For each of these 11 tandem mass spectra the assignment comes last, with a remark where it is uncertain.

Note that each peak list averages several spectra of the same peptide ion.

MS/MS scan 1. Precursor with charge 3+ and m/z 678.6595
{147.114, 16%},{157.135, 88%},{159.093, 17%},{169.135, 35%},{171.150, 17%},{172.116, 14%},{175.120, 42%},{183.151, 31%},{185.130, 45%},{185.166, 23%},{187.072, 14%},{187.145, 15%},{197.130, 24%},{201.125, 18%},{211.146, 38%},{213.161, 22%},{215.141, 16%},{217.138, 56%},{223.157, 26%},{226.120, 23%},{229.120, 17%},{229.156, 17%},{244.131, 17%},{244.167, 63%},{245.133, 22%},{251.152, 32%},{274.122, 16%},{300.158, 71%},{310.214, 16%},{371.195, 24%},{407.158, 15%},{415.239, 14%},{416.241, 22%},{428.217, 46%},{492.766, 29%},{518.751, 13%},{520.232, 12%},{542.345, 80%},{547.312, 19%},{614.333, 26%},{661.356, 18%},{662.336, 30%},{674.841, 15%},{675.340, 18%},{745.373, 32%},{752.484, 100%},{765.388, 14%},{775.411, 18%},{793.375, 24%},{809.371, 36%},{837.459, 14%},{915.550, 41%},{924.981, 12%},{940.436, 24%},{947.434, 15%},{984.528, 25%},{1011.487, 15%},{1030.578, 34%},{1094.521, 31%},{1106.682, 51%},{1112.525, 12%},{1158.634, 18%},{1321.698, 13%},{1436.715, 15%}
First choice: VVGDHMGMLATIM(ox)N(deam)GLAMR (highly likely)
Annotation: 175.120 = y1 | 547.312 = y5 | 662.336 = y6 | 809.371 = y7 | 1094.521 = y10 | 371.195 = b4 | 940.436 = b9 | 1011.487 = b10 | 1112.525 = b11 | 745.373 = y7-CH4SO | 171.150 = a2

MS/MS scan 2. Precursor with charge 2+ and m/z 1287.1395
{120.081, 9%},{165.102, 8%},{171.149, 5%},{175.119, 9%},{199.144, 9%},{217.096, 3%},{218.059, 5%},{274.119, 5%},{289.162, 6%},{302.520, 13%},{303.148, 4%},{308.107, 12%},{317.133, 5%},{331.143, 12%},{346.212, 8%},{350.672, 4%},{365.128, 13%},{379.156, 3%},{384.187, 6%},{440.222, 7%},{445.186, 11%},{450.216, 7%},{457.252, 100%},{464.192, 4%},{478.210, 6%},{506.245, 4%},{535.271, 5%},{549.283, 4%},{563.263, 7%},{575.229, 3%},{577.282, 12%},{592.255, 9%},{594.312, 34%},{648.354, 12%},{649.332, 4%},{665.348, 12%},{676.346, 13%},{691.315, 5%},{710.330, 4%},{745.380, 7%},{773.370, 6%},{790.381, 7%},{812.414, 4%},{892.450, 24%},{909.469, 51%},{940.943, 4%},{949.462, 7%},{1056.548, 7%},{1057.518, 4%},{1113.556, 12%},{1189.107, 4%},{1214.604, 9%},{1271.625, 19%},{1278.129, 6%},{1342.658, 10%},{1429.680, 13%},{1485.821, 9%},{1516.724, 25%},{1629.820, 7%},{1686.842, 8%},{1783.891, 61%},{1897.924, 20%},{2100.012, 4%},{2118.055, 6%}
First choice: VVFC(cam)GINPGLSSAGTGFPFAHPANR (almost certain)
Annotation: 175.119 = y1 | 289.162 = y2 | 457.252 = y4 | 594.312 = y5 | 665.348 = y6 | 812.414 = y7 | 909.469 = y8 | 1056.548 = y9 | 1113.556 = y10 | 1214.604 = y11 | 1271.625 = y12 | 1342.658 = y13 | 1429.680 = y14 | 1516.724 = y15 | 1629.820 = y16 | 1686.842 = y17 | 1783.891 = y18 | 892.450 = y18²⁺ | 1897.924 = y19 | 949.462 = y19²⁺ | 199.144 = b2 | 346.212 = b3 | 506.245 = b4 | 563.263 = b5 | 676.346 = b6 | 790.381 = b7 | 440.222 = y4-NH3 | 577.282 = y5-NH3 | 940.943 = y19-NH3²⁺ | 773.370 = b7-NH3 | 2100.012 = b21-NH3 | 171.149 = a2 | 535.271 = a5 | 648.354 = a6 | 1278.129 = parent-H2O²⁺ | 218.059 = C(cam)G internal | 308.107 = FC(cam) internal | 331.143 = C(cam)GI internal | 365.128 = FC(cam)G internal | 445.186 = C(cam)GIN internal | 464.192 = VFC(cam)G internal | 478.210 = FC(cam)GI internal | 120.081 = immonium F

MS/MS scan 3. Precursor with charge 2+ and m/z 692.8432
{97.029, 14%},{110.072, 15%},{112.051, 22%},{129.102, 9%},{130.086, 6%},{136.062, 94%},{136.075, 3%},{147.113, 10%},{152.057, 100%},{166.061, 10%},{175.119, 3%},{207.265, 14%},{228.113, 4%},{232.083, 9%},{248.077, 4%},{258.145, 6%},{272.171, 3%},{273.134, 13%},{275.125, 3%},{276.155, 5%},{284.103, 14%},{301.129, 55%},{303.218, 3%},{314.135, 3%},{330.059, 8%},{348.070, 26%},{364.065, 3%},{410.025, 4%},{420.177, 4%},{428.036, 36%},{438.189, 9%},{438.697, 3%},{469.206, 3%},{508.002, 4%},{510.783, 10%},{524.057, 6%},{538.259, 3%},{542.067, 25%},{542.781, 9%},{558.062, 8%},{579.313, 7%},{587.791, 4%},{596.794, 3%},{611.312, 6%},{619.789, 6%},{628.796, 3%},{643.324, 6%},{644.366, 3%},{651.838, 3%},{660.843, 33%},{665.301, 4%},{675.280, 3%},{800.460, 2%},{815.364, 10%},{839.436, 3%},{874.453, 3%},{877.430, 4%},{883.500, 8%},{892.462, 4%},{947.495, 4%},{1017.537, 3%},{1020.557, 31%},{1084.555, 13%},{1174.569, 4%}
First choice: YHHM(ox)RPASLEK (almost certain)
Annotation: 147.113 = y1 | 276.155 = y2 | 644.366 = y6 | 800.460 = y7 | 947.495 = y8 | 1084.555 = y9 | 542.781 = y9²⁺ | 611.312 = y10²⁺ | 301.129 = b2 | 438.189 = b3 | 619.789 = b10²⁺ | 129.102 = y1-H2O | 130.086 = y1-NH3 | 258.145 = y2-H2O | 883.500 = y8-CH4SO | 1020.557 = y9-CH4SO | 510.783 = y9-CH4SO²⁺ | 579.313 = y10-CH4SO²⁺ | 420.177 = b3-H2O | 1174.569 = b10-CH4SO | 273.134 = a2 | 660.843 = parent-CH4SO²⁺ | 538.259 = HM(ox)RP internal | 110.072 = immonium H | 136.075 = immonium Y

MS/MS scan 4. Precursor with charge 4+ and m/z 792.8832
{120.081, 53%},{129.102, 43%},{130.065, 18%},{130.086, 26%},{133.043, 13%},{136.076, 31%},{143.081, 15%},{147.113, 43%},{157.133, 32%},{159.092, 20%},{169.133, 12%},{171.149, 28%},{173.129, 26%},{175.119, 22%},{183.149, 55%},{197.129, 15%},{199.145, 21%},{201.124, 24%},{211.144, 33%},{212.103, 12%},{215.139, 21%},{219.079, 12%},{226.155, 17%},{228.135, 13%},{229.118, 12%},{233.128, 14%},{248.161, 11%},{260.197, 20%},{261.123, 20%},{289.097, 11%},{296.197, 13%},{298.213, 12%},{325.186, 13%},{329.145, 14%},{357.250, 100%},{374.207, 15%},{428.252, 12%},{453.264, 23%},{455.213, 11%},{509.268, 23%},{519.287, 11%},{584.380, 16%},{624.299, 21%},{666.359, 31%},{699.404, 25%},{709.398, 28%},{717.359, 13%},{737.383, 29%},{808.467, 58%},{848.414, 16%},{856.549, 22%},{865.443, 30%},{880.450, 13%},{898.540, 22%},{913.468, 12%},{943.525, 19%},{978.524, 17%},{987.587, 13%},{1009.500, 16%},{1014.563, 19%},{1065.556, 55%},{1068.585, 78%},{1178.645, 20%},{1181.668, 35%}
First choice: VVSEITESN(deam)GSSSMASVC(cam)GASLALMDAGVPIK (highly likely)
Annotation: 147.113 = y1 | 260.197 = y2 | 357.250 = y3 | 584.380 = y6 | 699.404 = y7 | 943.525 = y9 | 1014.563 = y10 | 880.450 = y18²⁺ | 199.145 = b2 | 129.102 = y1-H2O | 130.086 = y1-NH3 | 171.149 = a2 | 228.135 = AGV internal | 289.097 = C(cam)GA internal | 298.213 = LAL internal | 325.186 = AGVP internal | 133.043 = immonium C(cam)

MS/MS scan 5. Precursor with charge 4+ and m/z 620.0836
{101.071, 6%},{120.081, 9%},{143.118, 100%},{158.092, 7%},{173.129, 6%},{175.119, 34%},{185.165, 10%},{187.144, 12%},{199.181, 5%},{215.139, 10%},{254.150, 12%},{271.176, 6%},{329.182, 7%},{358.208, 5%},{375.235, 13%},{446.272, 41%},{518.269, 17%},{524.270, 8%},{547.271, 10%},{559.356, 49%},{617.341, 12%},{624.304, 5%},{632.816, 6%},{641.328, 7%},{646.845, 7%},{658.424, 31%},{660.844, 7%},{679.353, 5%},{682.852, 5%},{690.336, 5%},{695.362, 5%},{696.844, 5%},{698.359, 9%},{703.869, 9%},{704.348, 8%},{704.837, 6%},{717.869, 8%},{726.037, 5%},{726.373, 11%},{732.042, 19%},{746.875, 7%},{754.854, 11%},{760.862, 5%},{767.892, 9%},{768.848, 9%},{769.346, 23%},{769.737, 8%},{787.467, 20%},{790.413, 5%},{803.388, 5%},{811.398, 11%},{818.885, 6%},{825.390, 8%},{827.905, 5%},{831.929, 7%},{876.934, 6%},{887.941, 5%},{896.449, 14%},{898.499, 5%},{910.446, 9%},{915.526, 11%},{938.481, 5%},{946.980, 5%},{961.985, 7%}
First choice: AVITGLGIVSSIGNNQQEVLASLR and a potassium ion in place of a proton (+37.956 Da), position not fixed by the fragments (highly likely)
Annotation: 175.119 = y1 | 375.235 = y3 | 446.272 = y4 | 559.356 = y5 | 658.424 = y6 | 876.934 = y16²⁺ | 961.985 = y18²⁺ | 158.092 = y1-NH3 | 271.176 = y2-NH3 | 358.208 = y3-NH3 | 818.885 = y15-NH3²⁺ | 143.118 = a2 | 187.144 = IT-CO internal | 215.139 = IT internal | 329.182 = TGLG internal | 101.071 = immonium Q

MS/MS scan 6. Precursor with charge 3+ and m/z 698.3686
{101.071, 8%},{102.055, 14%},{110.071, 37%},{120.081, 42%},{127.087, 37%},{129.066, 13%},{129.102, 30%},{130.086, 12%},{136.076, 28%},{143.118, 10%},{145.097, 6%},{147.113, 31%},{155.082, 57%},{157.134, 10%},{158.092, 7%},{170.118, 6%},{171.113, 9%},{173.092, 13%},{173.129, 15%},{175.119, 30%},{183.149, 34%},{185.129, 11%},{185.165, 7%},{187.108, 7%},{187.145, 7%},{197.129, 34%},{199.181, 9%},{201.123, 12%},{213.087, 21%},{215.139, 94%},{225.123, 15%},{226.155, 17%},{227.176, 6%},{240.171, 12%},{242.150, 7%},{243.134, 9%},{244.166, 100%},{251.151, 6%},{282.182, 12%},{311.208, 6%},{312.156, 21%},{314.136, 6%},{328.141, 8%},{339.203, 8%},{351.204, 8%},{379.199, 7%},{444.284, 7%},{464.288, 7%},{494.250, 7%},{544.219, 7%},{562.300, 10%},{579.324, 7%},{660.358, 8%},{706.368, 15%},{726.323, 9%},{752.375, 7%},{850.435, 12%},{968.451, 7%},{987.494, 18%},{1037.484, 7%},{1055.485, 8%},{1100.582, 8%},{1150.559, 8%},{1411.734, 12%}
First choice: EIGPLATPDVLHW(kyn)TDSLPK (almost certain)
Annotation: 147.113 = y1 | 244.166 = y2 | 444.284 = y4 | 660.358 = y6 | 850.435 = y7 | 987.494 = y8 | 494.250 = y8²⁺ | 1100.582 = y9 | 1411.734 = y12 | 706.368 = y12²⁺ | 243.134 = b2 | 129.102 = y1-H2O | 130.086 = y1-NH3 | 226.155 = y2-H2O | 225.123 = b2-H2O | 379.199 = b4-H2O | 102.055 = a1 | 215.139 = a2 | 282.182 = PLA internal | 312.156 = PDV internal | 314.136 = TPD internal | 339.203 = GPLA internal | 544.219 = HW(kyn)TD internal | 562.300 = PDVLH internal | 752.375 = PDVLHW(kyn) internal | 110.071 = immonium H

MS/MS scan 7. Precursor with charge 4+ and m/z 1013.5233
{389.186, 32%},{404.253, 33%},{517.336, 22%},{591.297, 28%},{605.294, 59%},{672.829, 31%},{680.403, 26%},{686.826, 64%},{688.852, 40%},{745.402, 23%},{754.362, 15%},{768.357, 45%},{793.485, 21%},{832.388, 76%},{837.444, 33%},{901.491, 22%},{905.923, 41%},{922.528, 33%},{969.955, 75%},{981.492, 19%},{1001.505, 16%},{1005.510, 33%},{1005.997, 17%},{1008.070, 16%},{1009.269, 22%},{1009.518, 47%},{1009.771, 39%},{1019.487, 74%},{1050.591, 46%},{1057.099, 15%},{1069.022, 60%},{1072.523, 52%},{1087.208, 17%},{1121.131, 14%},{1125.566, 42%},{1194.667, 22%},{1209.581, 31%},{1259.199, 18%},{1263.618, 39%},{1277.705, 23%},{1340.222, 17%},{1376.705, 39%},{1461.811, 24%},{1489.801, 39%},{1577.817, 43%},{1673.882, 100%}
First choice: YGENPNRLQHYYQFQVVIKPSPDNIQELYLGSLK (almost certain)
Annotation: 404.253 = y4 | 517.336 = y5 | 680.403 = y6 | 793.485 = y7 | 922.528 = y8 | 1050.591 = y9 | 1277.705 = y11 | 1489.801 = y13 | 745.402 = y13²⁺ | 1673.882 = y15 | 837.444 = y15²⁺ | 901.491 = y16²⁺ | 1057.099 = y19²⁺ | 1121.131 = y20²⁺ | 1194.667 = y21²⁺ | 1340.222 = y23²⁺ | 1072.523 = b9 | 1209.581 = b10 | 605.294 = b10²⁺ | 686.826 = b11²⁺ | 768.357 = b12²⁺ | 832.388 = b13²⁺ | 905.923 = b14²⁺ | 969.955 = b15²⁺ | 1019.487 = b16²⁺ | 1069.022 = b17²⁺ | 1125.566 = b18²⁺ | 1009.269 = parent-NH3⁴⁺ | 1009.518 = parent-NH3⁴⁺ iso1 | 1009.771 = parent-NH3⁴⁺ iso2

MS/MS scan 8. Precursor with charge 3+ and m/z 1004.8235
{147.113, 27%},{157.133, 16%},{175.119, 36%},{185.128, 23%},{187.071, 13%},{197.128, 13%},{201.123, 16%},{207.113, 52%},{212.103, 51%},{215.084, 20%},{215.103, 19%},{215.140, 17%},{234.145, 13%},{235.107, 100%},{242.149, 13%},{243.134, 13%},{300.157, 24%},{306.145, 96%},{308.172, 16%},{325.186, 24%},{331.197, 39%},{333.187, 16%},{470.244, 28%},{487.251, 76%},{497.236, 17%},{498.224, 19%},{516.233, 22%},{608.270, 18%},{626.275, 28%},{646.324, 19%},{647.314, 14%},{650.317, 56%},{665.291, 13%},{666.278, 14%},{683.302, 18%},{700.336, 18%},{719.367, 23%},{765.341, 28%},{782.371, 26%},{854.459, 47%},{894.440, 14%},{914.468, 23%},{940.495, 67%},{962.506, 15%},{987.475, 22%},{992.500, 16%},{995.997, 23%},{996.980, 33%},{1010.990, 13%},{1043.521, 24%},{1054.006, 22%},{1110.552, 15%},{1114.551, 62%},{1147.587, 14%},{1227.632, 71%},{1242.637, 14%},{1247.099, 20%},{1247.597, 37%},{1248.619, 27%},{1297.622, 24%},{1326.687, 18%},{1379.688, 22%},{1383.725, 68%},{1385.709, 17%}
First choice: YAALTGSELSMTFNFHHLKVDYPGGEK (almost certain)
Annotation: 147.113 = y1 | 487.251 = y5 | 650.317 = y6 | 765.341 = y7 | 992.500 = y9 | 1242.637 = y11 | 1379.688 = y12 | 894.440 = y15²⁺ | 1054.006 = y18²⁺ | 1110.552 = y19²⁺ | 1247.099 = y22²⁺ | 1297.622 = y23²⁺ | 235.107 = b2 | 306.145 = b3 | 1010.990 = b18²⁺ | 646.324 = b7-H2O | 207.113 = a2 | 212.103 = PGG internal | 1247.597 = y22²⁺ iso1

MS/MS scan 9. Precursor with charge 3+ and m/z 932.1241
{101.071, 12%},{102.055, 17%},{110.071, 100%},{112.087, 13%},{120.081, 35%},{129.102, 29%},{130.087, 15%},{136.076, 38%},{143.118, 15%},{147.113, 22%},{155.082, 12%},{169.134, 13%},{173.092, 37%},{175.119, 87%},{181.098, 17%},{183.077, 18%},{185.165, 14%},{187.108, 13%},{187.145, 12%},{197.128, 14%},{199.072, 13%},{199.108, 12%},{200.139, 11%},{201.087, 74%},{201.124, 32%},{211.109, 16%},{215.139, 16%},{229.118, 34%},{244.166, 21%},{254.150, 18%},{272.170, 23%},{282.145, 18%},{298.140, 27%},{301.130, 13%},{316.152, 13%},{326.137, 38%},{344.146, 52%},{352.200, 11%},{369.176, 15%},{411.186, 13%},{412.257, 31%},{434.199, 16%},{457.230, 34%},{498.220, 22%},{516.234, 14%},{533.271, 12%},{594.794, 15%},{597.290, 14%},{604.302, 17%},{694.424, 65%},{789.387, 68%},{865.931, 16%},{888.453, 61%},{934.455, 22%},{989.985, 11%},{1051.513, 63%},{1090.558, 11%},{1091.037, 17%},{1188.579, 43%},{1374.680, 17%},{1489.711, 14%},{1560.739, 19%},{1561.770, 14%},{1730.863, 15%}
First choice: EAVEAVLAQHGLADCVHYVGQAVSGDR (highly likely)
Annotation: 175.119 = y1 | 434.199 = y4 | 533.271 = y5 | 604.302 = y6 | 789.387 = y8 | 888.453 = y9 | 1051.513 = y10 | 1188.579 = y11 | 594.794 = y11²⁺ | 201.087 = b2 | 516.234 = y5-NH3 | 183.077 = b2-H2O | 282.145 = b3-H2O | 411.186 = b4-H2O | 1489.711 = b15-H2O | 102.055 = a1 | 173.092 = a2 | 187.108 = VS internal | 201.124 = VE-CO internal | 211.109 = VE-H2O internal | 229.118 = VE internal | 301.130 = HY internal | 412.257 = VLAQ internal | 101.071 = immonium Q | 110.071 = immonium H | 112.087 = immonium R-NH3 | 136.076 = immonium Y

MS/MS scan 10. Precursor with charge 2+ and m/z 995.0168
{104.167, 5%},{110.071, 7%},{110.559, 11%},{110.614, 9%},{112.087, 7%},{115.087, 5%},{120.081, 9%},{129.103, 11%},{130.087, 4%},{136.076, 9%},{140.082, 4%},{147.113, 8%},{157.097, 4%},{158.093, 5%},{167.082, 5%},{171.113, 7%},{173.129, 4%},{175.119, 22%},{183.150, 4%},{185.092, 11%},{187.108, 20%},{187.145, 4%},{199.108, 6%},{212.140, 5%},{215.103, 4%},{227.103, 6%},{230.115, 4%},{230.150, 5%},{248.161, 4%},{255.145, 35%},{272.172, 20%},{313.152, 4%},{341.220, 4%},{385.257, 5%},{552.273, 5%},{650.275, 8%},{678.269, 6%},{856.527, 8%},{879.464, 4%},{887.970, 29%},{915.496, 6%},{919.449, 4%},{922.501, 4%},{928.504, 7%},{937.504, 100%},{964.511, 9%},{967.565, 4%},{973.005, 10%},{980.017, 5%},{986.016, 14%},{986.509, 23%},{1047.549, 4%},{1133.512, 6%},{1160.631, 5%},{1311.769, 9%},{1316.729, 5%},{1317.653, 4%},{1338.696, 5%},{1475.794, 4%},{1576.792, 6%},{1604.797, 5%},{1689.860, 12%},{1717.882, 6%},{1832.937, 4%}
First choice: DVPTNEGVLGEIALSSLPR plus a sodium ion in place of a proton (+21.982 Da), site not determined (highly likely)
Annotation: 175.119 = y1 | 272.172 = y2 | 385.257 = y3 | 856.527 = y8 | 1311.769 = y13 | 678.269 = b6 | 1133.512 = b11 | 1604.797 = b16 | 1717.882 = b17 | 158.093 = y1-NH3 | 255.145 = y2-NH3 | 967.565 = y9-H2O | 650.275 = a6 | 1576.792 = a16 | 1689.860 = a17 | 986.016 = parent-H2O²⁺ | 986.509 = parent-NH3²⁺ | 313.152 = PTN internal | 112.087 = immonium R-NH3

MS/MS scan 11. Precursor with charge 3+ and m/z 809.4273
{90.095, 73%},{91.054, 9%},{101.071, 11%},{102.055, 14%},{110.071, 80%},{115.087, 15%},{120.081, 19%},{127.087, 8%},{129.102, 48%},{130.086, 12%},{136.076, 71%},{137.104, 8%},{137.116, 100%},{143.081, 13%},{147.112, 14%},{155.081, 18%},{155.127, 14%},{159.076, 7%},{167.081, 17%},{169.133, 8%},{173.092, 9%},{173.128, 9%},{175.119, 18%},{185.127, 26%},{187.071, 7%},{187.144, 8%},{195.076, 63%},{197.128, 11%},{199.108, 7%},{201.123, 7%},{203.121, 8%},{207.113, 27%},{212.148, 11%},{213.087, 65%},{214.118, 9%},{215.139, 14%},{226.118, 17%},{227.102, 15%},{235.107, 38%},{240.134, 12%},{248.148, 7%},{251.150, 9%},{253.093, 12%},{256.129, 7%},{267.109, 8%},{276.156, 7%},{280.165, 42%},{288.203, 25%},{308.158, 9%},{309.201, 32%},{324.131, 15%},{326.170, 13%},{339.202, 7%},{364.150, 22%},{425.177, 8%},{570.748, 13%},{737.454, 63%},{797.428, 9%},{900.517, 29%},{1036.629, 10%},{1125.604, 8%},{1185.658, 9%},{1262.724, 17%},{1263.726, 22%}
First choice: YAEIADHLGLSAPGDRTAAKIEK (about even)
Annotation: 147.112 = y1 | 276.156 = y2 | 1185.658 = y11 | 235.107 = b2 | 364.150 = b3 | 129.102 = y1-H2O | 130.086 = y1-NH3 | 207.113 = a2 | 226.118 = APG internal | 256.129 = SAP internal | 324.131 = ADH internal | 102.055 = immonium E | 110.071 = immonium H | 136.076 = immonium Y

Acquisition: Sample from Escherichia coli. Fragmentation | HCD.